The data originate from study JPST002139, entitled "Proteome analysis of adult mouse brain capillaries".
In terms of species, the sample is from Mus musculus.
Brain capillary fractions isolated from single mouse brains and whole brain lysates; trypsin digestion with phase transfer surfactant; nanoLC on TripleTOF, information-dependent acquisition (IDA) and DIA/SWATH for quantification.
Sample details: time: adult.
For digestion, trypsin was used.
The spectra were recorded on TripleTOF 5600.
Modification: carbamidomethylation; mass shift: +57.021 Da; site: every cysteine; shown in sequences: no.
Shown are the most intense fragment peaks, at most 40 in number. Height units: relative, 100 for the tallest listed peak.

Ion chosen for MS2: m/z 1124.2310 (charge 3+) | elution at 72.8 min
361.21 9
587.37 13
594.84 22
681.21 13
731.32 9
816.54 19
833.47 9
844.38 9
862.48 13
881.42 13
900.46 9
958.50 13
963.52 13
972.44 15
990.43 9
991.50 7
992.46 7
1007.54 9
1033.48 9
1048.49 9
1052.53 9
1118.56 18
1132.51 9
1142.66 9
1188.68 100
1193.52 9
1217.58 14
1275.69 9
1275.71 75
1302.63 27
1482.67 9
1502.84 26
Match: SGSISSTELQQALSQMGYNLSPQFTQLLVSR
Probability correct: 60%
Ion assignments: 1188.68 y10, 594.84 y10^2, 1275.71 y11, 1502.84 y13, 833.47 y14^2, 991.50 y17^2, 1302.63 b13, 731.32 b8-H2O, 1118.56 p-NH3^3